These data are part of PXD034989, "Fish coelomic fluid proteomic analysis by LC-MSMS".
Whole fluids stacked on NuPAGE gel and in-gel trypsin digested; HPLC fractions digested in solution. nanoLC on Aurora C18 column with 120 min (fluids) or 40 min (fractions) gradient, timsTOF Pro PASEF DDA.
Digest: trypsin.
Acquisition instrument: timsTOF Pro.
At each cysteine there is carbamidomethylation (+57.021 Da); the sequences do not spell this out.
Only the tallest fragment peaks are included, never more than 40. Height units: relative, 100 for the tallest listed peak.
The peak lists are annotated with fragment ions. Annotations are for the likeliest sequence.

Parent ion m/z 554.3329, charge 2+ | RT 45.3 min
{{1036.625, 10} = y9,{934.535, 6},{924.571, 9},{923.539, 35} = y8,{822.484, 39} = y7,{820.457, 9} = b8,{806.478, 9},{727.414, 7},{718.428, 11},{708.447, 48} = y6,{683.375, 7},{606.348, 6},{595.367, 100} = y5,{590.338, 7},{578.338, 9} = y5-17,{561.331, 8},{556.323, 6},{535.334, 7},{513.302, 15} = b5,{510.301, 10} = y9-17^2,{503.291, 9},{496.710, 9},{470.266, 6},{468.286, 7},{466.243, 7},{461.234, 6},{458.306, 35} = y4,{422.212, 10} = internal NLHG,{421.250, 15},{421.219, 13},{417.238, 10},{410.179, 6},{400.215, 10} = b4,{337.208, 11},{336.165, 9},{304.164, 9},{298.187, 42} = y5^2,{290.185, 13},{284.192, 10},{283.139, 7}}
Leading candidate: ALTNLHGLLR (prob. 0.99)
PTMs: none
Calculated monoisotopic mass: 1106.6560 Da
Error: -4.3 ppm
Intensity explained: 62%
Bonds covered: 7 of 9
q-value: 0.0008
Observed mass: 1106.651 Da
Stretches of unproven order: G7-L8, L9-R10